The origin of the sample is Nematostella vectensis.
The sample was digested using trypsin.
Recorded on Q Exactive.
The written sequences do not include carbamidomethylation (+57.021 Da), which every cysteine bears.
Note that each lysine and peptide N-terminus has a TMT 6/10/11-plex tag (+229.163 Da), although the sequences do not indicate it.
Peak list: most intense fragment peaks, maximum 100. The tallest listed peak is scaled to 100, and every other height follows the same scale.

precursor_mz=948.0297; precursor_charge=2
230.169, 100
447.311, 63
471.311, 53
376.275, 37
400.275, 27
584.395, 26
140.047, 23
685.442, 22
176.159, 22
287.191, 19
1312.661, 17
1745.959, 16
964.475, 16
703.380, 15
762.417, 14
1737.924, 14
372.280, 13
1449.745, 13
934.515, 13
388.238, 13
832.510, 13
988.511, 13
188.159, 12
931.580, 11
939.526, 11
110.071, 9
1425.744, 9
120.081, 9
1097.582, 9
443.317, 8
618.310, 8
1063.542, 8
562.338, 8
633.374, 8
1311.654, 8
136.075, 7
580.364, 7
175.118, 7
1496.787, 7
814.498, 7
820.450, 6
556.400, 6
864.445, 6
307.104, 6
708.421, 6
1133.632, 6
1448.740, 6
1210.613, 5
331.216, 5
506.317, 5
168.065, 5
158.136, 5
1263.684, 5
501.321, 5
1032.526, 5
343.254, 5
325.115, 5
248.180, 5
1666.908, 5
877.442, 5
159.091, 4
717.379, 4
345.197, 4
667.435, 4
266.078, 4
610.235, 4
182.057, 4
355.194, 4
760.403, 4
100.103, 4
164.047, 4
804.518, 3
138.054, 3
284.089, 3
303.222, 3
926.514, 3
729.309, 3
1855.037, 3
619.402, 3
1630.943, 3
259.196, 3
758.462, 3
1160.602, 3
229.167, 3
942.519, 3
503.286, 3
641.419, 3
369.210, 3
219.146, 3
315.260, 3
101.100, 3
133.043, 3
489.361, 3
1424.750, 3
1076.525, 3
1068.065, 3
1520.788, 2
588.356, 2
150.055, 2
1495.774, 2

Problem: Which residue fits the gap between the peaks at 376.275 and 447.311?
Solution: The spacing of 71.036 matches alanine (A), whose residue mass is 71.037.

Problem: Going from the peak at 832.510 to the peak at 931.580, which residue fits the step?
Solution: The difference is 99.070, which corresponds to valine (V), residue mass 99.068.

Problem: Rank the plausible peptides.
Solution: GLAITFVSDEADAK - almost certain, 99%

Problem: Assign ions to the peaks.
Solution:
y1: 376.28
y2: 447.31
y3: 562.34
y4: 633.37
y5: 762.42
y6: 877.44
y7: 964.48
y8: 1063.54
y9: 1210.61
y10: 1311.65
y11: 1424.75
y12: 1495.77
b1: 287.19
b2: 400.28
b3: 471.31
b4: 584.40
b5: 685.44
b6: 832.51
b7: 931.58
b9: 1133.63
b12: 1448.74
b5-H2O: 667.44
b6-H2O: 814.50
a1: 259.20
a2: 372.28
a3: 443.32
a4: 556.40
a6: 804.52
immonium F: 120.08
intact tag: 230.17

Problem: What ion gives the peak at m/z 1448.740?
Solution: The peak at m/z 1448.740 comes from b12, that is, the first 12 residues (GLAITFVSDEAD), charge 1+.

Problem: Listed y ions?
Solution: y1, y2, y3, y4, y5, y6, y7, y8, y9, y10, y11 and y12.